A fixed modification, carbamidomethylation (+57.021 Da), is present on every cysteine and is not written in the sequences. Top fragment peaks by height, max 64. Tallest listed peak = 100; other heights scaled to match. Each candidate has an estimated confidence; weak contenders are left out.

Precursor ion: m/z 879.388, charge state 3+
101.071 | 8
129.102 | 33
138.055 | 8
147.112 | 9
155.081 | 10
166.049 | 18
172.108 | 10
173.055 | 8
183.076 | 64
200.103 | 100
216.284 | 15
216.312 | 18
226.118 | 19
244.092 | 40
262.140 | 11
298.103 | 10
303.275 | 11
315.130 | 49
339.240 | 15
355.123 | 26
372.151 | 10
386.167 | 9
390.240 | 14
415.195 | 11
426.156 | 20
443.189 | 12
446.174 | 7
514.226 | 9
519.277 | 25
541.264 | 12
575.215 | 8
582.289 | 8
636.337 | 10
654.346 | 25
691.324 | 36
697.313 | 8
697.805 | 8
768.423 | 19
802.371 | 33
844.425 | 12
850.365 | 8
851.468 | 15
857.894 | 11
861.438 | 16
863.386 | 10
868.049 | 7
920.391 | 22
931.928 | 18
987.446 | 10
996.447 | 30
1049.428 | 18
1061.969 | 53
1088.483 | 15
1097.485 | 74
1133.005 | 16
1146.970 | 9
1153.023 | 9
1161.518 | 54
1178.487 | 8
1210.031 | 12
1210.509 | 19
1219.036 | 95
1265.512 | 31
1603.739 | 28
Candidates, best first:
- AQDGAAMEMQPLKSEEGGDGDEKDK (very high)
Monoisotopic mass: 2635.1378 Da
Bond coverage: 19 of 24
Measured neutral mass: 2635.142 Da
Matched peaks:
101.071 | 8 (imm Q)
129.102 | 33 (y1-H2O)
138.055 | 8 (?)
147.112 | 9 (y1)
155.081 | 10 (?)
166.049 | 18 (?)
172.108 | 10 (a2)
173.055 | 8 (int DG)
183.076 | 64 (b2-NH3)
200.103 | 100 (b2)
216.284 | 15 (?)
216.312 | 18 (?)
226.118 | 19 (int QP)
244.092 | 40 (int QD)
262.140 | 11 (y2)
298.103 | 10 (b3-NH3)
303.275 | 11 (?)
315.130 | 49 (b3)
339.240 | 15 (int PLK)
355.123 | 26 (b4-NH3)
372.151 | 10 (b4)
386.167 | 9 (?)
390.240 | 14 (y3)
415.195 | 11 (a5)
426.156 | 20 (b5-NH3)
443.189 | 12 (b5)
446.174 | 7 (?)
514.226 | 9 (b6)
519.277 | 25 (y4)
541.264 | 12 (?)
575.215 | 8 (?)
582.289 | 8 (?)
636.337 | 10 (?)
654.346 | 25 (?)
691.324 | 36 (y6)
697.313 | 8 (y13++)
697.805 | 8 (?)
768.423 | 19 (?)
802.371 | 33 (y15++)
844.425 | 12 (?)
850.365 | 8 (b16-NH3++)
851.468 | 15 (?)
857.894 | 11 (y16-NH3++)
861.438 | 16 (?)
863.386 | 10 (y8)
868.049 | 7 (?)
920.391 | 22 (y9)
931.928 | 18 (y17++)
987.446 | 10 (y18-H2O++)
996.447 | 30 (y18++)
1049.428 | 18 (y10)
1061.969 | 53 (y19++)
1088.483 | 15 (y20-H2O++)
1097.485 | 74 (y20++)
1133.005 | 16 (y21++)
1146.970 | 9 (?)
1153.023 | 9 (?)
1161.518 | 54 (y22++)
1178.487 | 8 (y11)
1210.031 | 12 (y23-H2O++)
1210.509 | 19 (y23-NH3++)
1219.036 | 95 (y23++)
1265.512 | 31 (y12)
1603.739 | 28 (y15)

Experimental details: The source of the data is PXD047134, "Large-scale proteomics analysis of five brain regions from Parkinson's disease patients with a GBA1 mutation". The biological material was derived from Homo sapiens. The sample: material: brain tissue; clinical group: idiopathic Parkinson's disease. Proteins were cut into peptides with trypsin. Spectra were acquired by HCD fragmentation; the instrument was Q Exactive HF.